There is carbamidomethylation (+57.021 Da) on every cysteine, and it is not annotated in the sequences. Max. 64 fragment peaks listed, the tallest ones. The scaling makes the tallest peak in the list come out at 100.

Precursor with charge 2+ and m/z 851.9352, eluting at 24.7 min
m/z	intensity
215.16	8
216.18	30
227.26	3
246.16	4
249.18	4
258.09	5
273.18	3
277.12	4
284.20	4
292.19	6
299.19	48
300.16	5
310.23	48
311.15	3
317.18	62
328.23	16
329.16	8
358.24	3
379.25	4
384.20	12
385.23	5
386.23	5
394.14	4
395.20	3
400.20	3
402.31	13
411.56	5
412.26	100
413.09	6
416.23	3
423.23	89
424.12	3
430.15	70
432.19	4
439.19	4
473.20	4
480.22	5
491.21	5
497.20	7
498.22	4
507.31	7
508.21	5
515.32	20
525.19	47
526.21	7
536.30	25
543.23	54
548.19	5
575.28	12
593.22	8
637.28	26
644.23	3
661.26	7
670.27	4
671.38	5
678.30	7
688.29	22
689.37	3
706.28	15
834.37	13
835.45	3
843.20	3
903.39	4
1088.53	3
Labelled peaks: y2 = 246.16; b3 = 258.09; y3-18 = 299.19; y3 = 317.18; b5 = 400.20; y4 = 416.23; b6-17 = 497.20; y14^2 = 688.29; y9 = 903.39; y11 = 1088.53
Assignment: GAEAANTGKGSLDDVAVK [fairly high, 90%]
Chemical formula: C70H119N21O28
Precursor mass error: +1.5 ppm
Share of listed intensity explained: 17%
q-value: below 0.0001
Protein: Oligopeptide-binding protein OppA (oppA, P24141)
Protein positions: 146-163
Species: Bacillus subtilis
Precursor neutral mass: 1701.856 Da
Order taken from the database: G1-E3, N6-T7, G8-K9, G10-D14, V17-K18

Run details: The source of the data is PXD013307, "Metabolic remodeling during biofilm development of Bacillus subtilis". The biological material was derived from Bacillus subtilis subsp. subtilis NCIB 3610 = ATCC 6051 = DSM 10. Sample conditions: strain: NCIB 3610; material: pellicle biofilm cells; time: 32 h. The peptides result from digestion with trypsin. Peptide fragmentation: HCD. Fragment m/z values are accurate only to about 0.5.